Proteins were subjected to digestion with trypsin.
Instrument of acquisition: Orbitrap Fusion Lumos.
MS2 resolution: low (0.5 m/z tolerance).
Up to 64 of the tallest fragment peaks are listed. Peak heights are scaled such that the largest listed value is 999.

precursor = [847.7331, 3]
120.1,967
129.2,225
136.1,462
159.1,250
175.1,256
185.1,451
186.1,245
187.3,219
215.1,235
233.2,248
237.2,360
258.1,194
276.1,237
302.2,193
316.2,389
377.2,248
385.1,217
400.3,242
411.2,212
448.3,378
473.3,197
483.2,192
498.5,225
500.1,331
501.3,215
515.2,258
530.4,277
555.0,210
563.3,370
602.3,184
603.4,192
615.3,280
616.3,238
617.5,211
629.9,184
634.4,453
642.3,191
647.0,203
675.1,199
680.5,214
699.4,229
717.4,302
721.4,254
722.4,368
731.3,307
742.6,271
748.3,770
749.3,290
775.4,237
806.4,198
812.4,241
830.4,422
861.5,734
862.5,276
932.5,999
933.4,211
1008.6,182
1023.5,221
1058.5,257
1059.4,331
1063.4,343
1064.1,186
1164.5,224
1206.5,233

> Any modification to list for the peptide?
No, there is none to report.

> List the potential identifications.
VHYDTTLNGGFATTMALNADATEK (confident)

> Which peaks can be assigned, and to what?
932.5 → y9
120.1 → immonium F
748.3 → y7
861.5 → y8
136.1 → immonium Y
634.4 → y6
830.4 → b7
448.3 → y4
563.3 → y5
237.2 → b2
1063.4 → y10
717.4 → b6
749.3 → y7 13C
862.5 → y8 13C
742.6 → y14(2+)
515.2 → b4
1058.5 → b10
377.2 → y3
400.3 → b3
812.4 → b7-H2O
276.1 → y2
699.4 → b6-H2O
129.2 → y1-H2O
1164.5 → y11
680.5 → b13-H2O(2+)
933.4 → y9 13C
258.1 → y2-H2O or b4(2+)
603.4 → b11(2+)
629.9 → b12-H2O(2+)

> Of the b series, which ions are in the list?
b2, b3, b4, b6, b7, b10 and b11.

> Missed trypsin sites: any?
It has none.

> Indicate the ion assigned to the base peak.
m/z 932.5 is labelled y9, which refers to the last 9 residues (ALNADATEK), charge 1+.